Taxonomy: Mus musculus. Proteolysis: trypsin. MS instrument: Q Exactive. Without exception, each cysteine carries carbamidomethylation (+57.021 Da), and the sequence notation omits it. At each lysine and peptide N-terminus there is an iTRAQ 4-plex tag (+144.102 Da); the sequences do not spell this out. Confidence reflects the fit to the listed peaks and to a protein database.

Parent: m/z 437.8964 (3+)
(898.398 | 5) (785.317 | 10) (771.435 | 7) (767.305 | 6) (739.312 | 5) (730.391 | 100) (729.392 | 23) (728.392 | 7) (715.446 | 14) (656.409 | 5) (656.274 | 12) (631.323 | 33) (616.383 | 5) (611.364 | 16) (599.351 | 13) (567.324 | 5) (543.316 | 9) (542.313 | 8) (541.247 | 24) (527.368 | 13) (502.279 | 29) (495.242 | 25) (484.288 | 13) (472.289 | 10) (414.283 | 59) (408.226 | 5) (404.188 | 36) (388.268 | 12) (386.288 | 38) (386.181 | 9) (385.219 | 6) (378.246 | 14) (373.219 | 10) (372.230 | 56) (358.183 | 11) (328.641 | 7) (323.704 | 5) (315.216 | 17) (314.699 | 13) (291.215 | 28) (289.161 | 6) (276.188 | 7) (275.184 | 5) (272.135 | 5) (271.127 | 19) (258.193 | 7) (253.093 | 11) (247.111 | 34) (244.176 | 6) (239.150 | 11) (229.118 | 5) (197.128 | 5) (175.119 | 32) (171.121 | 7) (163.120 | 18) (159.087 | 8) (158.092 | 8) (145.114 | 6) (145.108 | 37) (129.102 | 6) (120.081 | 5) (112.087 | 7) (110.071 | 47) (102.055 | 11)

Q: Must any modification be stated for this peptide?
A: Yes. Modification list: formylation on S8.

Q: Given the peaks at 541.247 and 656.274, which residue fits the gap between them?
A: They sit 115.027 apart, and that matches aspartate (D) (residue mass 115.027).

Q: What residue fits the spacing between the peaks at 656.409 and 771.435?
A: The spacing comes out at 115.026. That corresponds to aspartate (D), residue mass 115.027.

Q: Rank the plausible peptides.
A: LGVIEDHS[Formyl]NR
Assignment confidence: 90%

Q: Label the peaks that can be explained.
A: 175.12 y1, 289.16 y2, 404.19 y3, 541.25 y4, 271.13 y4++, 656.27 y5, 328.64 y5++, 785.32 y6, 898.40 y7, 258.19 b1, 315.22 b2, 414.28 b3, 527.37 b4, 656.41 b5, 771.44 b6, 158.09 y1-NH3, 272.14 y2-NH3, 386.18 y3-H2O, 767.31 y6-H2O, 386.29 a3, 102.06 E immonium, 110.07 H immonium, 112.09 R-NH3 immonium, 145.11 cleaved tag

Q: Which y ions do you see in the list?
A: y1, y2, y3, y4, y5, y6 and y7.

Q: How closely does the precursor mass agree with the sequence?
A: The computed m/z is 437.8973; the error is therefore -2.0 ppm.

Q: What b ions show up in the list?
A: b1, b2, b3, b4, b5 and b6.

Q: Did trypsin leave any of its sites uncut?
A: It has none.